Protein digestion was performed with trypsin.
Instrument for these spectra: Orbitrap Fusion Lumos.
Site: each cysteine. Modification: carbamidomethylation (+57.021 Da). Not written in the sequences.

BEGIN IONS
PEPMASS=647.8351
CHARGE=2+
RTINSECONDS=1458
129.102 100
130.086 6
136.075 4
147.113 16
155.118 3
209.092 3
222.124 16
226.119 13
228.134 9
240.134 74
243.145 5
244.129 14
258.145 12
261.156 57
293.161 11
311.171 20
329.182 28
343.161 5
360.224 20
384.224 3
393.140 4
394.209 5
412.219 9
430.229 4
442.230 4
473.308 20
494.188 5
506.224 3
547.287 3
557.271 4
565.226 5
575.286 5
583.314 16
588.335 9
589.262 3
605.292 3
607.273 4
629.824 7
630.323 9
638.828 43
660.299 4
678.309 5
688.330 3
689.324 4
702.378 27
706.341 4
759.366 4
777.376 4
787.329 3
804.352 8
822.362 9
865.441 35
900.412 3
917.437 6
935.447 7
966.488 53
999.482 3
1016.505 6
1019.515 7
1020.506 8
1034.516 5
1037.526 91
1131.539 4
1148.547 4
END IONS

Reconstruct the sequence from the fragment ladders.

The precursor has m/z 647.8351 and charge 2+, which gives a neutral mass of 1293.656 Da.

The y ions, taken from the C-terminus, build up from water plus a proton (19.018):
y1 147.113: +128.095 = K
y2 261.156: +114.043 = N
y3 360.224: +99.068 = V
y4 473.308: +113.084 = L/I
y5 588.335: +115.027 = D
y6 702.378: +114.043 = N
y7 865.441: +163.063 = Y
y8 966.488: +101.047 = T
y9 1037.526: +71.038 = A
Subtracting the last y ion from MH+: 257.14 = maybe E + K, or R + T; order not shown

With a proton (1.007) as the starting point, the b ladder from the N-terminus reads:
b2 258.145: +257.138 = maybe E + K, or R + T; order not shown
b3 329.182: +71.037 = A
b4 430.229: +101.047 = T
b 822.362: +392.133 = a gap (residues unknown)
b 935.447: +113.085 = L/I
b 1034.516: +99.069 = V
Last b ion to whole peptide (MH+, less water): 242.14 = maybe E + L/I, or K + N; order not shown

Reading, N- to C-terminus: {257.138}ATYNDLVNK (unresolved stretches are given as masses). Leu and Ile weigh the same, so both are written L.

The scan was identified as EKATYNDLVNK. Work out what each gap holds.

The gap of 257.138 is EK, calculated 257.138.
Total: 1293.656 Da calculated, 1293.656 Da from the precursor.

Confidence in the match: very strong, 99%
Fragment ions:
y1 147.113
y2 261.156
y3 360.224
y4 473.308
y5 588.335
y6 702.378
y7 865.441
y8 966.488
y9 1037.526
y10 2+ 583.314
b2 258.145
b3 329.182
b4 430.229
b7 822.362
b8 935.447
b9 1034.516
y1-H2O 129.102
y1-NH3 130.086
y2-H2O 243.145
y2-NH3 244.129
y9-H2O 1019.515
y9-NH3 1020.506
b2-H2O 240.134
b3-H2O 311.171
b4-H2O 412.219
b5-H2O 575.286
b6-H2O 689.324
b7-H2O 804.352
b8-H2O 917.437
b9-H2O 1016.505
b10-NH3 1131.539
p-H2O 2+ 638.828
int NDL 343.161
int YND 393.140
int NDLV 442.230
int TYND 494.188
int YNDL 506.224
Y immonium 136.075